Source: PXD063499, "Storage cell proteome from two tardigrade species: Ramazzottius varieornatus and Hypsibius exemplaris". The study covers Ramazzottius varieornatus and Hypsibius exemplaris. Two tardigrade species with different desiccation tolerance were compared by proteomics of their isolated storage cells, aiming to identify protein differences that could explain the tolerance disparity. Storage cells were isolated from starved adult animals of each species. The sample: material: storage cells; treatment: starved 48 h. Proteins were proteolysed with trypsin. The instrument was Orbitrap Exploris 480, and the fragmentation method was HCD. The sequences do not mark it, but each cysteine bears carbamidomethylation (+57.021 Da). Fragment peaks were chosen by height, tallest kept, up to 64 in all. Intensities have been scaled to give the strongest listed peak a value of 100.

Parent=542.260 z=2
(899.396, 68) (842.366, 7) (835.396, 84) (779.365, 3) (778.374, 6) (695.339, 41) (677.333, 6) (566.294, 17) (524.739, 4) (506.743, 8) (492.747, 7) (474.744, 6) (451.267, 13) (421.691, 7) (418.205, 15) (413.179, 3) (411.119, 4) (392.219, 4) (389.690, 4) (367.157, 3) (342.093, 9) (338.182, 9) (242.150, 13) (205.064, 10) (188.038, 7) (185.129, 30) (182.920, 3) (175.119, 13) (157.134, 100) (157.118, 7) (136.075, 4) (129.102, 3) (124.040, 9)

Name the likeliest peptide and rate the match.
ALGM[+15.9949]EDIYR [high]

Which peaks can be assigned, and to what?
136.08 (imm. Y) | 157.13 (a2) | 175.12 (y1) | 185.13 (b2) | 205.06 (GM[+15.9949] internal) | 242.15 (b3) | 338.18 (y2) | 389.69 (y6-CH4SO²⁺) | 413.18 (y6-NH3²⁺) | 421.69 (y6²⁺) | 451.27 (y3) | 474.74 (y8-CH4SO²⁺) | 506.74 (y8²⁺) | 566.29 (y4) | 677.33 (y5-H2O) | 695.34 (y5) | 778.37 (y6-CH4SO) | 835.40 (y7-CH4SO) | 842.37 (y6) | 899.40 (y7)